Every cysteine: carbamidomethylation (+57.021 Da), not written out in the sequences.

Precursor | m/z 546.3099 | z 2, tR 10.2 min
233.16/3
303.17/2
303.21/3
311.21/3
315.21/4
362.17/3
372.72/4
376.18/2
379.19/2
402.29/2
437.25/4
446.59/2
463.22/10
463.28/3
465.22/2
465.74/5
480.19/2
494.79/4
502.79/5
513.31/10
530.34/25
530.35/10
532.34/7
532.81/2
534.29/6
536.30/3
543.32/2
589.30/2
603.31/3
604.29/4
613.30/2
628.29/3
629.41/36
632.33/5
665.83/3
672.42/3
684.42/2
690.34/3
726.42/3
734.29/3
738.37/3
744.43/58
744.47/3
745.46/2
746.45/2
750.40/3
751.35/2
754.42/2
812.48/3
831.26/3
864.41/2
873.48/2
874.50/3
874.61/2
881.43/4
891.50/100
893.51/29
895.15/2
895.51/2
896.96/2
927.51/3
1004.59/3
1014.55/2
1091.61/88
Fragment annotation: y2+ +KR at 303.21; y3+ +V at 402.29; y4+ +Q at 530.34; y5+ +V at 629.41; y5++ at 315.21; y6+ +D at 744.43; y6++ at 372.72; y7+ +F at 891.50; y8+ +L at 1004.59; y8++ at 502.79; b4+ at 463.22; b6+ +VQ at 690.34; y4-NH3+ at 513.31; y6-H2O+ at 726.42; y7-H2O+ at 873.48; y7-H2O++ at 437.25; prec+ at 1091.61; FDV internal at 362.17; LFD internal at 376.18
Putative IDs:
- SLFDVQVKR: very high
Mods: none
Explained intensity: 69%
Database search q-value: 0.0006
Protein's organism: Oryctolagus cuniculus
Precursor neutral mass: 1090.605 Da

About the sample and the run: The sample under study is from Homo sapiens. Enzymatic digestion was performed using trypsin. Which instrument and fragmentation? timsTOF Pro and CID.